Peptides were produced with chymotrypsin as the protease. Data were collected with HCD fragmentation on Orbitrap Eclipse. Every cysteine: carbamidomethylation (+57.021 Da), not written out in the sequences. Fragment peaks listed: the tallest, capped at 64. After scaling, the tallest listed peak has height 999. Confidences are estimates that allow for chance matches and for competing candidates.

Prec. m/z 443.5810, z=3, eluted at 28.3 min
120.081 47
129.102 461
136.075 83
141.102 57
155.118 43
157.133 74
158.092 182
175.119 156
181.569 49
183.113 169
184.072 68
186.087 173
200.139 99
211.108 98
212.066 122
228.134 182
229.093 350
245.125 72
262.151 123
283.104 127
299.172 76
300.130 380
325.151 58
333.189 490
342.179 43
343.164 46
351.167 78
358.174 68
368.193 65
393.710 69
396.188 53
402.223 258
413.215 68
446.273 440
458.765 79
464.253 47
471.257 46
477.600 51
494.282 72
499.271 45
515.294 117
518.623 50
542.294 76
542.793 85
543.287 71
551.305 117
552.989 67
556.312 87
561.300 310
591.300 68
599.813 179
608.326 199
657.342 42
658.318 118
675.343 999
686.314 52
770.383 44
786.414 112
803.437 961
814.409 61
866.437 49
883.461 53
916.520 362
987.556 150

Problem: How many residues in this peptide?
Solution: The peptide has 12 residues.

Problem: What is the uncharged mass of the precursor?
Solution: The value is 1327.721 Da, the product of (m/z − 1.00728) and 3.

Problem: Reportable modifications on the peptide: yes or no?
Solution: No, there is none to report.

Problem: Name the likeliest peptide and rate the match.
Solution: INNAIKNDLASR
Match probability: 0.99

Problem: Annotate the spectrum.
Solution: y1-NH3 at 158.092, y1 at 175.119, internal NA at 186.087, a2 at 200.139, b2-NH3 at 211.108, b2 at 228.134, internal NN at 229.093, y2-NH3 at 245.125, y2 at 262.151, internal NAI at 299.172, internal NNA at 300.130, b3-NH3 at 325.151, y3 at 333.189, b3 at 342.179, internal NDL at 343.164, internal KND at 358.174, y7-NH3++ at 393.710, b4-NH3 at 396.188, y7++ at 402.223, b4 at 413.215, y4 at 446.273, y8++ at 458.765, internal IKND at 471.257, y9++ at 494.282, y10-H2O++ at 542.294, y10-NH3++ at 542.793, y5-H2O at 543.287, y10++ at 551.305, y5 at 561.300, y11-NH3++ at 599.813, y11++ at 608.326, y6-NH3 at 658.318, y6 at 675.343, y7-NH3 at 786.414, y7 at 803.437, b8-NH3 at 866.437, b8 at 883.461, y8 at 916.520, y9 at 987.556

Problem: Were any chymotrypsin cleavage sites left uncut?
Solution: The chain stayed uncut after L9, which makes 1.